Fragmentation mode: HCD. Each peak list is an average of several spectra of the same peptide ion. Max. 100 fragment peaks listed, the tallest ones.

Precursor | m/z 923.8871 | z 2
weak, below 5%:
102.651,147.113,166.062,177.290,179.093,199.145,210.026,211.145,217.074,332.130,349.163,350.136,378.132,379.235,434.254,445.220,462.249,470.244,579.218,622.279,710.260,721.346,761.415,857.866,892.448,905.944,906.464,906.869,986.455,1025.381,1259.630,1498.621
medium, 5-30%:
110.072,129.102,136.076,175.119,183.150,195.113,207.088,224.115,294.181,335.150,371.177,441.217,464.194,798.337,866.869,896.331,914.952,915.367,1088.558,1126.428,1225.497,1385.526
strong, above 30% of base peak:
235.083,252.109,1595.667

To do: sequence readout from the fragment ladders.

Charge 2+ and m/z 923.8871 put the neutral mass of the precursor at 1845.760 Da.

y series, read from the C-terminus, beginning at water plus a proton (19.018):
y1 175.119: +156.101 = R
y 335.150: +160.031 = possibly C + G (order not shown)
y 464.194: +129.044 = E
y 579.218: +115.024 = D
y 710.260: +131.042 = M
y 896.331: +186.071 = W
y 1025.381: +129.050 = E
y 1126.428: +101.047 = T
y 1225.497: +99.069 = V
y 1385.526: +160.029 = possibly C + G (order not shown)
y 1498.621: +113.095 = L/I
y 1595.667: +97.046 = P
Difference between MH+ and the last y ion: 251.10 = possibly H + N (order not shown)

Series: b; read from: N-terminus; start: a proton (1.007):
b2 252.109: +251.102 = possibly H + N (order not shown)
b3 349.163: +97.054 = P
b4 462.249: +113.086 = L/I
b 622.279: +160.030 = possibly C + G (order not shown)
b 721.346: +99.067 = V

Partial sequence: <gap 251.102>PL<gap 160.030>VTEWMDE<gap 160.031>R. Any L could be I.

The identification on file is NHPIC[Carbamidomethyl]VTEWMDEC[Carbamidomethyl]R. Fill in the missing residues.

251.102 Da is NH, whose residues add up to 251.102.
160.030 Da is C[Carbamidomethyl], whose residues add up to 160.031.
160.031 Da is C[Carbamidomethyl], whose residues add up to 160.031.
Its calculated mass is 1845.760 Da, and the precursor gives 1845.760.

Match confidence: 99%
Assignments: imm. H 110.07; y1 175.12; int. PI-CO 183.15; int. PI 211.15; a2 224.12; b2-NH3 235.08; b2 252.11; y2 335.15; b3 349.16; int. PIC[Carbamidomethyl] 371.18; a4 434.25; b4-NH3 445.22; b4 462.25; y3 464.19; int. PIC[Carbamidomethyl]V 470.24; y4 579.22; b5 622.28; y5 710.26; b6 721.35; y12++ 798.34; y13-H2O++ 857.87; y13++ 866.87; y6 896.33; precursor-NH3++ 915.37; y7 1025.38; y8 1126.43; y9 1225.50; y10 1385.53; y11 1498.62; y12 1595.67